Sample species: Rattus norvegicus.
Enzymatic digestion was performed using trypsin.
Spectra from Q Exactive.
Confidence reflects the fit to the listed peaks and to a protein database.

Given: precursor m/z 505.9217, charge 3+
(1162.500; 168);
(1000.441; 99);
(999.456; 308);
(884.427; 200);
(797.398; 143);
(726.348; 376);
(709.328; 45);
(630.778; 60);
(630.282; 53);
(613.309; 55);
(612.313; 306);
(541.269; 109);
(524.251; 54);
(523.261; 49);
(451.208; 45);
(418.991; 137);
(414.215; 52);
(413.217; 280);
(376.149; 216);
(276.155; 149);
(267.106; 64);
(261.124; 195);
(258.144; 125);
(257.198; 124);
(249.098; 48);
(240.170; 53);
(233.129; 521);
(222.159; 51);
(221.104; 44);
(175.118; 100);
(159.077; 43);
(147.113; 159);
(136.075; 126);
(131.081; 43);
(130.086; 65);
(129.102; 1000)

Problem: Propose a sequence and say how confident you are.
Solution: KKPYDSANAQHEK
Match probability: 0.99
Also possible: n/a

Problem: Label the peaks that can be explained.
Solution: y1 = 147.113, y2 = 276.155, y3 = 413.217, y4 = 541.269, y5 = 612.313, y6 = 726.348, y7 = 797.398, y8 = 884.427, y9 = 999.456, y10 = 1162.500, y11 2+ = 630.282, b2 = 257.198, b2 2+ = 129.102, y1-NH3 = 130.086, y2-H2O = 258.144, y4-H2O = 523.261, y4-NH3 = 524.251, y6-NH3 = 709.328, b2-NH3 = 240.170, int. SA-CO = 131.081, int. SA = 159.077, int. PY-CO = 233.129, int. PY = 261.124, int. PYD = 376.149, int. NAQH = 451.208, immonium Y = 136.075, y11 2+ iso1 = 630.778

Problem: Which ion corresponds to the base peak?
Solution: The signal at m/z 129.102 corresponds to b2 2+, namely the first 2 residues (KK), charge 2+.

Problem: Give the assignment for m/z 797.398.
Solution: m/z 797.398 corresponds to y7, i.e. the last 7 residues (ANAQHEK), charge 1+.